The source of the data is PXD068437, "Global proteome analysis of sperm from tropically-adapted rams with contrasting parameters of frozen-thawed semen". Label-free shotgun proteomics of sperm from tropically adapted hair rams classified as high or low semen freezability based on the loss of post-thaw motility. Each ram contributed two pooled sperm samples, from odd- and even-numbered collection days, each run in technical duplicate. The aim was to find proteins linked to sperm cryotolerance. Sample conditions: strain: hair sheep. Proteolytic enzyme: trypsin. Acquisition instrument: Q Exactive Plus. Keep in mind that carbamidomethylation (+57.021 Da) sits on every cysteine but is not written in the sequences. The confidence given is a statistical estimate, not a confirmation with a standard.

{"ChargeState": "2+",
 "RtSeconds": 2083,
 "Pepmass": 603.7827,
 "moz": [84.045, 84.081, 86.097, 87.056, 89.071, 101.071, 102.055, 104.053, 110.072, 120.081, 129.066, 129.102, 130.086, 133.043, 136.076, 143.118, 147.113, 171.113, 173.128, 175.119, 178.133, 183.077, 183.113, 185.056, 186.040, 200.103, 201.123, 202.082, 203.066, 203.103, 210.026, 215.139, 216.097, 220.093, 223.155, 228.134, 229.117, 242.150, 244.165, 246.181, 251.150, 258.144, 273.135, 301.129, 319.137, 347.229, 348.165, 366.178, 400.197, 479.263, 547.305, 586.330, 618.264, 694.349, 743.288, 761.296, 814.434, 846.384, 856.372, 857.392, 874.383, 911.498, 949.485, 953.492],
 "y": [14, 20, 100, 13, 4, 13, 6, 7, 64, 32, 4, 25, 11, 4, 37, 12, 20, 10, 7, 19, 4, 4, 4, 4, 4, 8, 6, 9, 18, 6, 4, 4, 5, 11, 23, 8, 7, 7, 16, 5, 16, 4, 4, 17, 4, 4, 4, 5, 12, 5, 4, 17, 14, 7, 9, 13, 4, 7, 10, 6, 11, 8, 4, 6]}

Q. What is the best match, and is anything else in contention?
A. YHVCGGSLLNS - 99%

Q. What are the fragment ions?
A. 86.097 = imm(L/I), 87.056 = imm(N), 110.072 = imm(H), 133.043 = imm(C(cam)), 136.076 = imm(Y), 173.128 = int. SL-CO, 183.113 = int. SL-H2O, 201.123 = int. SL, 202.082 = y2-H2O, 203.066 = y2-NH3, 220.093 = y2, 228.134 = int. LN, 258.144 = int. GSL, 273.135 = a2, 301.129 = b2, 400.197 = b3, 743.288 = b7-H2O, 761.296 = b7, 846.384 = a8, 856.372 = b8-H2O, 874.383 = b8

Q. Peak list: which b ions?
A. b2, b3, b7 and b8.

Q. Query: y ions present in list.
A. y2.

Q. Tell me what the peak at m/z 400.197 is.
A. m/z 400.197 corresponds to b3, i.e. the first 3 residues (YHV), charge 1+.